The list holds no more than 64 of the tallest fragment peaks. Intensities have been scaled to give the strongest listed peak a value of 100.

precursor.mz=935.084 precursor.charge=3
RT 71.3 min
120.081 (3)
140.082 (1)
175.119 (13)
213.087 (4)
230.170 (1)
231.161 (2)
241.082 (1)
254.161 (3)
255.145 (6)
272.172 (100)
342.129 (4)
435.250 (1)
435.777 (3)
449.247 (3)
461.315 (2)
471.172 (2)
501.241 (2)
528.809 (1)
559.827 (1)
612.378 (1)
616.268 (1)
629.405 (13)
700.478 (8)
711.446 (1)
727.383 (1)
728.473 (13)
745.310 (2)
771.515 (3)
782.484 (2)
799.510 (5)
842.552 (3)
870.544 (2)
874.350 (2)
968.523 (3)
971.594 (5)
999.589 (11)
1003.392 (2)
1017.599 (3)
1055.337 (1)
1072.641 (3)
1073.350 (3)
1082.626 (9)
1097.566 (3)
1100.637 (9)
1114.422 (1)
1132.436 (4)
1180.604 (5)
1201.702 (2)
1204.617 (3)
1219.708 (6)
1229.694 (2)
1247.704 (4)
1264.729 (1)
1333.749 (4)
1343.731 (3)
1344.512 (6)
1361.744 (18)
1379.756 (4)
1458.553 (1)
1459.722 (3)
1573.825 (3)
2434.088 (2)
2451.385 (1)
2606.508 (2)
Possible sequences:
- (tmtpro)-RVSVC(triox)AETFNPDEEEEDNDPR (prob. 90%)
PTMs: a TMTpro tag on the N-terminus and trioxidation on C5
Chemical formula: C107[13C]7H176N30[15N]2O48S
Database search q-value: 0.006
Protein: cAMP-dependent protein kinase type II-alpha regulatory subunit (Prkar2a, P12367)
Residues: 94-114
Species: Mus musculus
Fragment matches: 272.172 y(2); 629.405 b(3)-18; 175.119 y(1); 728.473 b(4)-18; 1344.512 y(11); 255.145 y(2)-17; 1180.604 b(8)-18; 1132.436 y(9); 342.129 PDE internal; 213.087 PD internal; 1459.722 b(10); 449.247 b(5)^2; 1097.566 b(7); 120.081 imm F; 968.523 b(6); 254.161 y(2)-18; 874.350 y(7); 471.172 PDEE internal; 1003.392 y(8); 501.241 y(4); 461.315 b(1); 231.161 b(1)^2; 745.310 y(6); 1458.553 y(12); 1114.422 y(9)-18; 616.268 y(5)

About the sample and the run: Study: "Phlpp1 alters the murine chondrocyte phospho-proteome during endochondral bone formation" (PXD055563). Sampled organism(s): Mus musculus. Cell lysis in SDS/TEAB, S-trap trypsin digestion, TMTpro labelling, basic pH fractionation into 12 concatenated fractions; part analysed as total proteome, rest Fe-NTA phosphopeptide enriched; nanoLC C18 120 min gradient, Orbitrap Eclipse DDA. Experimental condition: material: chondrocytes; extract: phosphopeptide enriched (Fe-NTA); fraction: 04. The peptides result from digestion with trypsin.